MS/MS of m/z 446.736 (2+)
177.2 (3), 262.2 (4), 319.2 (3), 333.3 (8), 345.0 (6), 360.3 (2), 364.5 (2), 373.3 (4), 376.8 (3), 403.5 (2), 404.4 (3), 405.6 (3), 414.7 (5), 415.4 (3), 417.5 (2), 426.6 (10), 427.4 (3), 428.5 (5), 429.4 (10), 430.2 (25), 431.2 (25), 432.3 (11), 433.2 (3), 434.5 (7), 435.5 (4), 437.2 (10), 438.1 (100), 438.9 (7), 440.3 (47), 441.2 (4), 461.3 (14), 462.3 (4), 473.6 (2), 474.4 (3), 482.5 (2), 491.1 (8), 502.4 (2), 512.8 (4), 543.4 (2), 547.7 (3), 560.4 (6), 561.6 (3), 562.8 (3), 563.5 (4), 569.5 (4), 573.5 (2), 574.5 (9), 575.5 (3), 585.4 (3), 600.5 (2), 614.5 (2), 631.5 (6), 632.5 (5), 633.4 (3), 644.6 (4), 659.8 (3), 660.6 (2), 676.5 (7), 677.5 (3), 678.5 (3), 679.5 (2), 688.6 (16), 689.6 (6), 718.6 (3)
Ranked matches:
1) GFNLQASR, probability 99%
Mods: none | Elemental formula: C38H61N13O12 | Monoisotopic mass: 891.4563 Da | Intensity explained: 41% | Backbone bonds with an ion: 5 of 7 | Protein's organism: Selaginella moellendorffii | Observed mass: 891.457 Da
What each peak is:
177.2  a2
262.2  y2
319.2  b3
333.3  y3
415.4  b4-NH3
438.1  parent-H2O²⁺
461.3  y4
462.3  y4 isotope
543.4  b5-NH3
560.4  b5
561.6  b5 isotope
574.5  y5
575.5  y5 isotope
614.5  b6-NH3
631.5  b6
688.6  y6
689.6  y6 isotope

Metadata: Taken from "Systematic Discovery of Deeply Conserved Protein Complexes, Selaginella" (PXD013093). Species of origin: Selaginella moellendorffii. The sample: run type: fraction series; material: green tissue; extract: native protein extract, size exclusion chromatography; fraction: SEC fraction 20. Peptides were produced with trypsin as the protease. Acquisition was done on Orbitrap Fusion Lumos. Expect fragment mass errors of up to 0.5 m/z.